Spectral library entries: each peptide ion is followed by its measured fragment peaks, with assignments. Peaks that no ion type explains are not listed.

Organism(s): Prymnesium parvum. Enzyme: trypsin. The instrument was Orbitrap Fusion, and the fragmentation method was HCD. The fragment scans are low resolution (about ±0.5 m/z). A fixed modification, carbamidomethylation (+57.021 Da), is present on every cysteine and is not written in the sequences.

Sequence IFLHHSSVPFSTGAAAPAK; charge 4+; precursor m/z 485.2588
147.2  20 [y1]
200.2  11 [y2-H2O]
218.2  16 [y2]
233.2  19 [a2]
261.2  10 [b2]
315.3  100 [y3]
386.3  30 [y4]
411.8  11 [b7²⁺]
457.3  38 [y5]
458.4  6 [y5+i]
528.4  18 [y6]
529.3  3 [y6+i]
583.3  4 [b10²⁺]
585.4  44 [y7]
586.4  6 [y7+i]
648.4  6 [b5]
686.5  9 [y8]
735.4  4 [b6]
773.4  5 [y9]
804.5  10 [b7-H2O]
822.4  9 [b7]
823.4  3 [b7+i]
903.5  28 [b8-H2O or y10-NH3]
921.5  37 [b8]
922.5  11 [b8+i]
Probability: 99%

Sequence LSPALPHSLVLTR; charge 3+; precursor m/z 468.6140
157.2  21 [y1-H2O]
173.1  50 [a2]
175.2  31 [y1]
201.2  40 [b2]
402.2  8 [b8²⁺ or y11³⁺]
413.3  33 [y7²⁺]
461.7  39 [y8²⁺]
488.4  40 [y4]
553.9  8 [y10²⁺]
688.4  48 [y6]
922.6  100 [y8]
Probability: 99%

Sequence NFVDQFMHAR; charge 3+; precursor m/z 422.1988
120.1  100 [immonium F]
157.2  9 [y1-H2O]
175.2  38 [y1]
234.1  46 [a2]
244.0  28 [b2-H2O]
246.2  26 [y2]
331.3  8 [y5²⁺]
366.2  10 [y3-NH3]
383.2  68 [y3]
514.4  58 [y4]
661.3  50 [y5]
789.3  14 [y6]
904.5  18 [y7]
Probability: 99%

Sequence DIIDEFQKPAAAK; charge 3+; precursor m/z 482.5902
129.2  21 [y1-H2O]
147.2  14 [y1]
201.1  100 [a2]
218.2  10 [y2]
229.1  19 [b2]
272.1  5 [y3-NH3]
289.2  4 [y3]
430.8  3 [y8²⁺]
457.2  20 [y5 or b4]
552.7  5 [y10²⁺]
579.4  3 [b10²⁺]
585.4  8 [y6]
609.3  11 [y11²⁺]
713.4  6 [y7]
715.4  4 [b6-H2O]
860.5  3 [y8]
1104.6  4 [y10]
Probability: 99%